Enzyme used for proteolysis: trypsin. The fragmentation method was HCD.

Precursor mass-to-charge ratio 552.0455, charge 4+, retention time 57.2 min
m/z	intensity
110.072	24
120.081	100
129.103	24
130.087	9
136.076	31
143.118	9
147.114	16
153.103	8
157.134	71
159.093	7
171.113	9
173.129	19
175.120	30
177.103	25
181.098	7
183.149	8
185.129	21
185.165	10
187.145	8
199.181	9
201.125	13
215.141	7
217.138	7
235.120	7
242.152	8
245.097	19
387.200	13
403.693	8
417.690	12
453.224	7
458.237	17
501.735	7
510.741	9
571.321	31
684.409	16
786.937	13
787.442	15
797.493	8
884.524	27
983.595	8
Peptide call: ALGFPM(ox)PHFAHVSLILAPDR
Estimated confidence: 0.99
Modified residues: oxidation on M6
Error: -1.6 ppm
Intensity explained: 70%
Backbone bonds with an ion: 11 of 19
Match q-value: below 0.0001
Peak assignments:
- 110.072: imm H
- 120.081: imm F
- 143.118: int(LG-CO)
- 157.134: a2
- 171.113: int(LG)
- 173.129: int(SL-CO)
- 175.120: y1
- 185.129: b2
- 201.125: int(SL)
- 235.120: int(PH)
- 242.152: b3
- 245.097: int(PM(ox))
- 387.200: y3
- 453.224: int(PHFA)
- 458.237: y4
- 571.321: y5
- 684.409: y6
- 786.937: y14++
- 787.442: y14++ iso1
- 797.493: y7
- 884.524: y8
- 983.595: y9